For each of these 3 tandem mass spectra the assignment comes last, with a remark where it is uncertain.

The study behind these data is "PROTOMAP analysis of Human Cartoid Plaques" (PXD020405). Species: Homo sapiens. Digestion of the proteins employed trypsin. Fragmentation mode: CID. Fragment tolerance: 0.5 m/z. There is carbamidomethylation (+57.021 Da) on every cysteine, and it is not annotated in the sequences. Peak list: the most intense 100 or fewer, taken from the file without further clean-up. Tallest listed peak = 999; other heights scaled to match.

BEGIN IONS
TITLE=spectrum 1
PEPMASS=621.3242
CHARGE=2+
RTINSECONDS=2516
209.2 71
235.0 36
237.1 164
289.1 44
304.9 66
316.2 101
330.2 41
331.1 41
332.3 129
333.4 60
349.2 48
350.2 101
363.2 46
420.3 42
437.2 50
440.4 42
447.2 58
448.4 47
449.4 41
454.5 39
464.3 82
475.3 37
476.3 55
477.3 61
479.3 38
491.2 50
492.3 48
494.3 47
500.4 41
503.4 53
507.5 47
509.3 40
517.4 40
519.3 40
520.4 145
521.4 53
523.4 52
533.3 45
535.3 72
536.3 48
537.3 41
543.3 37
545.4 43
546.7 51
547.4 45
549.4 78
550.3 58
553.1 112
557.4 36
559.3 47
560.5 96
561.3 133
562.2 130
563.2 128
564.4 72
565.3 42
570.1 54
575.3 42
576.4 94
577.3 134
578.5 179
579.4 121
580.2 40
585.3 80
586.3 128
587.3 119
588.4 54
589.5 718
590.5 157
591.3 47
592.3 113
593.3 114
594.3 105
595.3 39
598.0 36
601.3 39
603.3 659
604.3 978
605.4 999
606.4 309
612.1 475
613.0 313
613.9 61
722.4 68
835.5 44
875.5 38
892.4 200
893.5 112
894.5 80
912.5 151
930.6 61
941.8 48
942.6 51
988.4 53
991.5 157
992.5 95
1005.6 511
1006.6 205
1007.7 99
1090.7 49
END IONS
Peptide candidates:
* HVIGLQM(ox)GSNR(me), 70%
* other, 30%
Explained peaks:
447.2 → y4
722.4 → y6
892.4 → y8
1005.6 → y9
553.1 → y10^2
237.1 → b2
350.2 → b3
520.4 → b5
576.4 → y5-H2O
577.3 → y5-NH3
332.3 → b3-H2O
209.2 → a2
612.1 → parent-H2O^2
521.4 → b5 iso1
893.5 → y8 iso1
1006.6 → y9 iso1

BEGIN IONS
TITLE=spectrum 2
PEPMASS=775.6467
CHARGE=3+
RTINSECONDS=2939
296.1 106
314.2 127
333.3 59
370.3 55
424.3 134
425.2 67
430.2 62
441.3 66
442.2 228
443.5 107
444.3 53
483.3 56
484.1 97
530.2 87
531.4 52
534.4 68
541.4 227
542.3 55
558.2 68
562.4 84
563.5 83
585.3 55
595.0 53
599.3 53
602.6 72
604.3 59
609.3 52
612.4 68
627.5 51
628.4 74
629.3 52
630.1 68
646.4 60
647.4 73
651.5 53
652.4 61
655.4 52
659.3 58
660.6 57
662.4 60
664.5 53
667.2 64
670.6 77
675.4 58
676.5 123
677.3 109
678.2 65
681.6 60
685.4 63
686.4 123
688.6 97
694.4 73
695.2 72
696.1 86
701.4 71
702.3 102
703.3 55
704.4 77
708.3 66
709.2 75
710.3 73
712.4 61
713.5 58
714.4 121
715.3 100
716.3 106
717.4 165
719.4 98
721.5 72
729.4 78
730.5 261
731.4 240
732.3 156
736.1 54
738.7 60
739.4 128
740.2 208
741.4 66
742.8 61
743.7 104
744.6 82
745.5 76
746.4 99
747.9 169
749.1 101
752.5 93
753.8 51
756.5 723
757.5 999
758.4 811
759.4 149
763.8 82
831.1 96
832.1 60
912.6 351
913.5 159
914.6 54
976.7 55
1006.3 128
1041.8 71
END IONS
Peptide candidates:
* EDAGEYECHAS(fo)NSQGQASASAK, 20%
* EDAGEYECHASNS(fo)QGQASASAK, 15%
* other, 65%
Explained peaks for the first candidate:
534.4 → y6
662.4 → y7
719.4 → y8
424.3 → y9^2
686.4 → y14^2
831.1 → y16^2
912.6 → y17^2
740.2 → b13^2
702.3 → y8-NH3
757.5 → y15-H2O^2
484.1 → b5-H2O
703.3 → y8-NH3 iso1

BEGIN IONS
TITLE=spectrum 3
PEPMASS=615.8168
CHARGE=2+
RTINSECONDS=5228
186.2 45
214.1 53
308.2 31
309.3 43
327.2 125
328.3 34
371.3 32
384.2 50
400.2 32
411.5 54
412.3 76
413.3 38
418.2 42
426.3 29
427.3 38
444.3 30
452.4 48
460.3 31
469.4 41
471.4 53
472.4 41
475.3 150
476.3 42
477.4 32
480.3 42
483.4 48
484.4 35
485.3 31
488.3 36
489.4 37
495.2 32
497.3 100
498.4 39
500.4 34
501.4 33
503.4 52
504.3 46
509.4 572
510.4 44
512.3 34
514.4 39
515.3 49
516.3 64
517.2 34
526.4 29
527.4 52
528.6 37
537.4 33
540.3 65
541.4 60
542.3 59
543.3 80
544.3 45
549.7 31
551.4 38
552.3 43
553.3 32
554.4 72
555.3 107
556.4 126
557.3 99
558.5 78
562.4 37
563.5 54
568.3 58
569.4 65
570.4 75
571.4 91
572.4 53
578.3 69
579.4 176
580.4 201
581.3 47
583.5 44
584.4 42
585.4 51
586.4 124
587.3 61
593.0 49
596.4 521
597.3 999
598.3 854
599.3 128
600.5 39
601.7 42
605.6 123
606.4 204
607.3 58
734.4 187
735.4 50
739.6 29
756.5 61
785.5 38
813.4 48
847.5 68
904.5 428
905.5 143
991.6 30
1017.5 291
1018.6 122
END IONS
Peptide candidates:
* NVIGLQMGT(fo)NR, 85%
* other, 15%
Molecular formula: C50H87N17O17S
Explained peaks:
418.2 → y3
475.3 → y4
606.4 → y5
734.4 → y6
847.5 → y7
904.5 → y8
1017.5 → y9
509.4 → y9^2
214.1 → b2
327.2 → b3
384.2 → b4
497.3 → b5
756.5 → b7
813.4 → b8
400.2 → y3-H2O
309.3 → b3-H2O
480.3 → b5-NH3
186.2 → a2
476.3 → y4 iso1
498.4 → b5 iso1
735.4 → y6 iso1
905.5 → y8 iso1
1018.6 → y9 iso1